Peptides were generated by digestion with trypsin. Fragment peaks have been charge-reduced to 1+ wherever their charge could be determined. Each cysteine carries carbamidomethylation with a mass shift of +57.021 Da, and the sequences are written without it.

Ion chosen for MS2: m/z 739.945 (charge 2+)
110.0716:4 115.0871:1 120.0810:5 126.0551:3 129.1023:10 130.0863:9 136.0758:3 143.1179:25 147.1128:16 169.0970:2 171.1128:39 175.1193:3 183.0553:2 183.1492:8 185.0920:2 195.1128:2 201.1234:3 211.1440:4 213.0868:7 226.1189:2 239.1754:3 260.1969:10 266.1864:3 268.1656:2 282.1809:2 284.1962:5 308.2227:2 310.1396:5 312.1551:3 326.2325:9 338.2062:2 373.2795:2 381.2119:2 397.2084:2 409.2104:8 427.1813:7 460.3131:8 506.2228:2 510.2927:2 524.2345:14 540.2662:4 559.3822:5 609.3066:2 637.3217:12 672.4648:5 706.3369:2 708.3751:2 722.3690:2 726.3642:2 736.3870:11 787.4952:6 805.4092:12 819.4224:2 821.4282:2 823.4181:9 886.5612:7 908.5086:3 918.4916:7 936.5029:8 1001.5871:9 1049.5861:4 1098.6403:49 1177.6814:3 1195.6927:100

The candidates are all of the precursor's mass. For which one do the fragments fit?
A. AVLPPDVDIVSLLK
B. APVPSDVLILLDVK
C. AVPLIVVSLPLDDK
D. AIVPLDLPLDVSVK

A - AVLPPDVDIVSLLK.

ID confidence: 99%
Marked peaks: 129.1023 [y(1)-H2O]; 130.0863 [y(1)-NH3]; 143.1179 [a(2)]; 147.1128 [y(1)]; 171.1128 [b(2)]; 183.1492 [int. LP-CO]; 185.0920 [int. PD-CO]; 195.1128 [int. PP]; 201.1234 [int. SL]; 211.1440 [int. LP]; 213.0868 [int. PD]; 260.1969 [y(2)]; 266.1864 [b(3)-H2O]; 284.1962 [b(3)]; 310.1396 [int. PPD]; 312.1551 [int. PDV]; 373.2795 [y(3)]; 409.2104 [int. PPDV]; 427.1813 [int. PDVD]; 460.3131 [y(4)]; 524.2345 [int. PPDVD]; 540.2662 [int. PDVDI]; 559.3822 [y(5)]; 637.3217 [int. PPDVDI]; 672.4648 [y(6)]; 787.4952 [y(7)]; 886.5612 [y(8)]; 1001.5871 [y(9)]; 1098.6403 [y(10)]; 1177.6814 [y(11)-H2O]; 1195.6927 [y(11)]